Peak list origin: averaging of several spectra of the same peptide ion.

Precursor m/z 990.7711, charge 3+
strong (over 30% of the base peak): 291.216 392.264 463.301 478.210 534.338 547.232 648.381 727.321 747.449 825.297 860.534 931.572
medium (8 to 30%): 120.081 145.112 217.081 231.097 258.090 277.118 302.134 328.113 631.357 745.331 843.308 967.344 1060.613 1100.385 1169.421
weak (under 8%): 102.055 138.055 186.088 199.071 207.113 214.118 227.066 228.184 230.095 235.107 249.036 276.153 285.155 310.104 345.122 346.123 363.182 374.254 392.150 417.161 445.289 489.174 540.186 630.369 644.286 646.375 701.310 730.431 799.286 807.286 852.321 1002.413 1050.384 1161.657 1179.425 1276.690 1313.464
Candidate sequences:
1) (itraq4)-MSDS(ph)PTPC(cam)SGSSFEDTEALVNAATK(itraq4) - 98%
Modified residues: an iTRAQ 4-plex tag on the N-terminus, phosphorylation on S4, carbamidomethylation on C8 and an iTRAQ 4-plex tag on K25; Molecular formula: C114[13C]6H193N30[15N]2O49PS2; Theoretical neutral mass: 2969.2915 Da; Source protein: Transforming acidic coiled-coil-containing protein 2 (Tacc2, Q9JJG0)
Identified fragments: 102.055 -> E immonium | 120.081 -> F immonium | 145.112 -> intact tag | 186.088 -> NA internal | 199.071 -> DT-H2O internal | 207.113 -> SF-CO internal | 214.118 -> VN internal | 217.081 -> DT internal | 230.095 -> PC(cam)-CO internal | 231.097 -> TE internal | 235.107 -> SF internal | 258.090 -> PC(cam) internal | 276.153 -> b1 | 277.118 -> FE internal | 285.155 -> VNA internal | 291.216 -> y1 | 302.134 -> TEA internal | 328.113 -> EDT-H2O internal | 345.122 -> PC(cam)S internal | 346.123 -> EDT internal | 363.182 -> b2 | 374.254 -> y2-H2O | 392.150 -> FED internal | 392.264 -> y2 | 417.161 -> DTEA internal | 445.289 -> y3-H2O | 463.301 -> y3 | 478.210 -> b3 | 489.174 -> PC(cam)SGS internal | 534.338 -> y4 | 547.232 -> b4-H3PO4 | 630.369 -> y5-H2O | 631.357 -> y5-NH3 | 644.286 -> b5-H3PO4 | 648.381 -> y5 | 745.331 -> b6-H3PO4 | 747.449 -> y6 | 825.297 -> b6-H2O | 843.308 -> b6 | 860.534 -> y7 | 931.572 -> y8 | 1002.413 -> b8-H3PO4 | 1060.613 -> y9 | 1100.385 -> b8 | 1161.657 -> y10 | 1169.421 -> b9-H2O | 1276.690 -> y11 | 1313.464 -> b11-H2O

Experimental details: Sample source (organism): Mus musculus. Fragmentation was done with HCD.